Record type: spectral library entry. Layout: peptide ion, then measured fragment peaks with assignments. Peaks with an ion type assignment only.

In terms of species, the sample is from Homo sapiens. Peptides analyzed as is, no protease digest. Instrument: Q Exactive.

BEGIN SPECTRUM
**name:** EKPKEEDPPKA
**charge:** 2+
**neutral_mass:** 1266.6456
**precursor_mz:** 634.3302
# m/e | Relative intensity | assignment
412.256 | 1.00 | y(4)
599.267 | 0.36 | int PKEED
1010.517 | 0.30 | y(9)
226.155 | 0.22 | int KP
856.406 | 0.21 | b(7)
838.396 | 0.21 | b(7)-H2O
240.134 | 0.20 | b(2)-H2O
323.208 | 0.16 | int PPK
315.203 | 0.15 | y(3)
218.150 | 0.06 | y(2)
696.318 | 0.04 | int PKEEDP
785.372 | 0.03 | y(7)
102.055 | 0.03 | a(1)
195.113 | 0.03 | int PP
355.198 | 0.03 | b(3)
502.212 | 0.03 | int KEED
484.242 | 0.03 | int PKEE
201.123 | 0.02 | y(2)-NH3
913.457 | 0.02 | y(8)
527.280 | 0.02 | y(5)
337.187 | 0.02 | b(3)-H2O
723.362 | 0.02 | b(6)-H2O
END SPECTRUM
Certainty: 99%